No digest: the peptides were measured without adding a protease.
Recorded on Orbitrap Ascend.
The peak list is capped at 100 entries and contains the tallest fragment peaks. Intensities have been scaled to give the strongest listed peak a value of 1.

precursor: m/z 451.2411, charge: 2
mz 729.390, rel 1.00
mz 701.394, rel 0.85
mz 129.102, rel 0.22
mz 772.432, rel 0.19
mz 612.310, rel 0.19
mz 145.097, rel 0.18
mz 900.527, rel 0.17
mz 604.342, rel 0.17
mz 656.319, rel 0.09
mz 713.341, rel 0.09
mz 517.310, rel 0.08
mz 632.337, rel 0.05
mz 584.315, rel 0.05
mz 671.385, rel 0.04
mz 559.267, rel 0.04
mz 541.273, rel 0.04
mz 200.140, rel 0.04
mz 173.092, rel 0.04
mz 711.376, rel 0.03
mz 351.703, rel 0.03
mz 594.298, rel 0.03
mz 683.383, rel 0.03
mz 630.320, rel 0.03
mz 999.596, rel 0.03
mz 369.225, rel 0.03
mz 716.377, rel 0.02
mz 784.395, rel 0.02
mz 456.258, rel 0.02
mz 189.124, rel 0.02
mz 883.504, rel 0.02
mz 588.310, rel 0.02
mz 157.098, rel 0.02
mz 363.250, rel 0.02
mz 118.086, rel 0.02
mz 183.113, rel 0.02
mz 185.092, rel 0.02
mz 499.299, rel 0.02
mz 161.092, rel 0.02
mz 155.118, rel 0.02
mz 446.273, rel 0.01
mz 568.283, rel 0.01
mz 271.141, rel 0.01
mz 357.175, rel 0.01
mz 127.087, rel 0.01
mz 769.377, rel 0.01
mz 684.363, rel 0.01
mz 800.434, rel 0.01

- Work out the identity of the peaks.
  118.086 = y1; 145.097 = a2; 173.092 = b2; 189.124 = y2; 271.141 = b5++; 499.299 = y5-H2O; 517.310 = y5; 541.273 = b5; 584.315 = a6; 594.298 = b6-H2O; 612.310 = b6; 632.337 = y6; 711.376 = y7-H2O; 729.390 = y7; 784.395 = b8; 800.434 = y8

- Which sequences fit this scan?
  TAPDRATAV
Match probability: 99%
Likely co-fragmented peptide: KAPSAARSL (2+, m/z 450.77): 200.140 = b2; 446.273 = y4; 604.342 = y6; 701.394 = y7; 772.432 = y8